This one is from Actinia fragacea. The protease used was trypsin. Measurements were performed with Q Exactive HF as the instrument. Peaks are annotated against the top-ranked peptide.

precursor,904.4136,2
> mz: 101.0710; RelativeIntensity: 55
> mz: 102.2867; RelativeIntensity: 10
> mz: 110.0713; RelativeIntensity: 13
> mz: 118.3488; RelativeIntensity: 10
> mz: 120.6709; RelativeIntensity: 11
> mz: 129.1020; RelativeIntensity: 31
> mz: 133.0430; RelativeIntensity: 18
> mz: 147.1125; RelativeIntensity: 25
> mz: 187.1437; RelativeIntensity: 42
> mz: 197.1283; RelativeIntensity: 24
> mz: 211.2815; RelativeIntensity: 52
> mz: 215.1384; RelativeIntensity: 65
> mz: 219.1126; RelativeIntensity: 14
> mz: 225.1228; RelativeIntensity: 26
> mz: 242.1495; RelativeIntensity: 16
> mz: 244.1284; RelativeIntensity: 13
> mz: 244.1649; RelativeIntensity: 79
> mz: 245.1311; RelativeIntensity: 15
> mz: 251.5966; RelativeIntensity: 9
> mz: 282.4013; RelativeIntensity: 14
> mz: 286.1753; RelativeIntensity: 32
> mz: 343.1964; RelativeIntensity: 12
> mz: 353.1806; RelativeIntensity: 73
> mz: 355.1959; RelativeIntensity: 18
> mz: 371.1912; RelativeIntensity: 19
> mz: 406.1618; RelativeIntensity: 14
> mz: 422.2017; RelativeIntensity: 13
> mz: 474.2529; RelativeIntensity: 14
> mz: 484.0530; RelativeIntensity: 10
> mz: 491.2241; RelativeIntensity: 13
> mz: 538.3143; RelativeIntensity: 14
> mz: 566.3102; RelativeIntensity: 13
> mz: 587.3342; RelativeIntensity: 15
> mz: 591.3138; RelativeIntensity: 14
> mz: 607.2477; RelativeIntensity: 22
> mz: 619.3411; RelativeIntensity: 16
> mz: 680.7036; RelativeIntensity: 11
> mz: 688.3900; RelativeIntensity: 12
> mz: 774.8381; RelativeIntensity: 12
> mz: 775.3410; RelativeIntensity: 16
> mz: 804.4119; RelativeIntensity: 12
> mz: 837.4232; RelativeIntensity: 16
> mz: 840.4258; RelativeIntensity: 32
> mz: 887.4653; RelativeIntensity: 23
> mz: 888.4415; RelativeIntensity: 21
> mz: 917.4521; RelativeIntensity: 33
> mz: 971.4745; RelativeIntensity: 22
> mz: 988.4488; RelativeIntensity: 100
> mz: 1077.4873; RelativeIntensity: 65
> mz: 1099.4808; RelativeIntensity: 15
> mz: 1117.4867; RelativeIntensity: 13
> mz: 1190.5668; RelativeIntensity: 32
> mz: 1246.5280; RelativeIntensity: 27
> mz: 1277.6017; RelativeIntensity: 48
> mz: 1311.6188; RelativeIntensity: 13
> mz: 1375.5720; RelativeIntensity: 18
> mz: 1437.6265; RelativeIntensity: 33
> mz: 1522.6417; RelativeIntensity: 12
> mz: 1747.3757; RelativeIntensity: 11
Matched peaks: 147.1125 -> y1, 244.1649 -> y2, 474.2529 -> y4, 587.3342 -> y5, 688.3900 -> y6, 917.4521 -> y8, 1077.4873 -> y9, 1190.5668 -> y10, 1277.6017 -> y11, 1437.6265 -> y12, 371.1912 -> b3, 129.1020 -> y1-H2O, 355.1959 -> y3-H2O, 774.8381 -> y13-NH3 2+, 225.1228 -> b2-H2O, 353.1806 -> b3-H2O, 215.1384 -> a2, 343.1964 -> a3, 242.1495 -> int(LQ), 101.0710 -> immonium Q, 133.0430 -> immonium C(cam), 775.3410 -> y13-NH3 2+ 13C
Sequence: ELQC(+57.02)SLC(+57.02)NDTLTEPK
P(correct): 0.75
Close rivals: none found
Observed mass: 1806.813 Da